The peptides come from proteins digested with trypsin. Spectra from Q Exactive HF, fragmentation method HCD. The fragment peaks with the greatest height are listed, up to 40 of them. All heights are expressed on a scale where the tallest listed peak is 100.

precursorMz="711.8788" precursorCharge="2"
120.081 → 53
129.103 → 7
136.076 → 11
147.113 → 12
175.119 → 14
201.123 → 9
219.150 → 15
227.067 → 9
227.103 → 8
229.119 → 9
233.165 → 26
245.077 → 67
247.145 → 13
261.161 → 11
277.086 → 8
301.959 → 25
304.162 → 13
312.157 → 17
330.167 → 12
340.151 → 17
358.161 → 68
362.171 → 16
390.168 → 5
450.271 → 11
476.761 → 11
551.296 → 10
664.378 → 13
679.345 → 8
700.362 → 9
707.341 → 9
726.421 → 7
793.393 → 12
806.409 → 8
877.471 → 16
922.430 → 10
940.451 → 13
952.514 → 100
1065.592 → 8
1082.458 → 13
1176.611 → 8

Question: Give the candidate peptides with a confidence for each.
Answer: EDIIPEYLGFVK
Estimated probability: 99%

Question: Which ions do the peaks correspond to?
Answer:
- 147.113: y1+
- 450.271: y4+
- 726.421: y6+
- 952.514: y8+
- 476.761: y8++
- 1065.592: y9+
- 245.077: b2+
- 358.161: b3+
- 129.103: y1-H2O+
- 227.067: b2-H2O+
- 340.151: b3-H2O+
- 330.167: a3+
- 201.123: DI-CO internal
- 219.150: FV-CO internal
- 227.103: PE internal
- 229.119: DI internal
- 247.145: FV internal
- 390.168: PEY internal
- 707.341: PEYLGF internal
- 120.081: Imm-F
- 136.076: Imm-Y

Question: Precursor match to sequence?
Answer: The theoretical value, m/z 711.8794, yields a relative error of -0.8 ppm.

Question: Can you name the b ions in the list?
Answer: b2 and b3.